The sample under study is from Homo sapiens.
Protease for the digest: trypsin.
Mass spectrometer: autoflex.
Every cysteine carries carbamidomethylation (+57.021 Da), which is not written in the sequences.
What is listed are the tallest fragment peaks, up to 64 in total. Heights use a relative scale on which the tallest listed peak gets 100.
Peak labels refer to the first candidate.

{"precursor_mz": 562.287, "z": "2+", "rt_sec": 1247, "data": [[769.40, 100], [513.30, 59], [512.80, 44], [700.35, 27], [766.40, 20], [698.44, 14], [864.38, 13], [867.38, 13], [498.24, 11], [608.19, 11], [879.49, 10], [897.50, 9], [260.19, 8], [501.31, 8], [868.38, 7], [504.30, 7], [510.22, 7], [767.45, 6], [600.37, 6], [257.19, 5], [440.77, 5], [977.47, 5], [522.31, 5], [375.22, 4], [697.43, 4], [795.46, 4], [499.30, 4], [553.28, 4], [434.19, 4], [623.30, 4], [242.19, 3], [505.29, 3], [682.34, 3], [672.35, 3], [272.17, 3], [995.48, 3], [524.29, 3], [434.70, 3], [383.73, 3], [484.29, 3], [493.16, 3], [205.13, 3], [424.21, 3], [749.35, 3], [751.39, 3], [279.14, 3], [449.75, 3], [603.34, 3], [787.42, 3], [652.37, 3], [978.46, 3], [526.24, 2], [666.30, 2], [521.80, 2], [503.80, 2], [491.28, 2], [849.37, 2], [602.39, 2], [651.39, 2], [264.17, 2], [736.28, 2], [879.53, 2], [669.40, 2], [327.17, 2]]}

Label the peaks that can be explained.
260.19 [y2 +LK]; 375.22 [y3 +D]; 603.34 [y5 +LD]; 867.38 [y7 +PS[Phospho]]; 434.19 [y7++]; 995.48 [y8 +K]; 498.24 [y8++]; 257.19 [b2 +KK]; 749.35 [b6]; 864.38 [b7 +D]; 977.47 [b8 +L]; 672.35 [y6-H3PO4]; 769.40 [y7-H3PO4]; 849.37 [y7-H2O]; 897.50 [y8-H3PO4]; 978.46 [y8-NH3]; 651.39 [b6-H3PO4]; 766.40 [b7-H3PO4]; 879.49 [b8-H3PO4]; 513.30 [parent-H3PO4++]; 553.28 [parent-H2O++]; 608.19 [int. PS[Phospho]LDD]

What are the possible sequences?
  KKPS[Phospho]LDDLK | 99%